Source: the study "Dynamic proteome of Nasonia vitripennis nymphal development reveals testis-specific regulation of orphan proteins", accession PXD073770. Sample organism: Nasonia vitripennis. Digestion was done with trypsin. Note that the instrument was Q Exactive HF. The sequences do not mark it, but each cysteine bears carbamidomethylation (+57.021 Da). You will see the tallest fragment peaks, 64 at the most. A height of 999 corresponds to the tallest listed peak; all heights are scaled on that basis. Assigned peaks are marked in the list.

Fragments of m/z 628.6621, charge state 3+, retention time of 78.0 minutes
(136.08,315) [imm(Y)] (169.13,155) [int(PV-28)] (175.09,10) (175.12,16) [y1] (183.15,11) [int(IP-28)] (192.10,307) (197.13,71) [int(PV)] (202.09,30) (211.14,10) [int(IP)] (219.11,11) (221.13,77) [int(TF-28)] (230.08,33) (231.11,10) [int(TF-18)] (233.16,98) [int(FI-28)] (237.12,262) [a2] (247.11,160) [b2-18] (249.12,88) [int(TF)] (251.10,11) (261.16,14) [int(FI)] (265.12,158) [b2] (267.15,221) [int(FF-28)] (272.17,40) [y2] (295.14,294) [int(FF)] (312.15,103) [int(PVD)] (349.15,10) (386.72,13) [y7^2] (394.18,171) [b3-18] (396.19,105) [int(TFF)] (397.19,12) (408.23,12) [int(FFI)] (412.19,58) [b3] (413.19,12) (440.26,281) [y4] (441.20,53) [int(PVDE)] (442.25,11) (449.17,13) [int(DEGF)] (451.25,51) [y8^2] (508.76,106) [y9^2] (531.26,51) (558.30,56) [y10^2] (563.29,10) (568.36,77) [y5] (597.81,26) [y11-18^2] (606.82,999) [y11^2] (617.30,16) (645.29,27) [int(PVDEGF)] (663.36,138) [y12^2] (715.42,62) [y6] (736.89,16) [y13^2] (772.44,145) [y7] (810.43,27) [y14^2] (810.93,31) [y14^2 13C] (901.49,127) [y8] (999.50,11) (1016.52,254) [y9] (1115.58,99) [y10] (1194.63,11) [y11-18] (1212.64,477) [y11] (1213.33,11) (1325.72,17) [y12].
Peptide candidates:
1. YTFFIPVDEGFKPAPR, 0.99
Modified residues: none
Chemical formula: C92H130N20O23
Mass error: +1.4 ppm
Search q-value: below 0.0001
Order not fixed by the main ion series: Y1-T2, P13-A14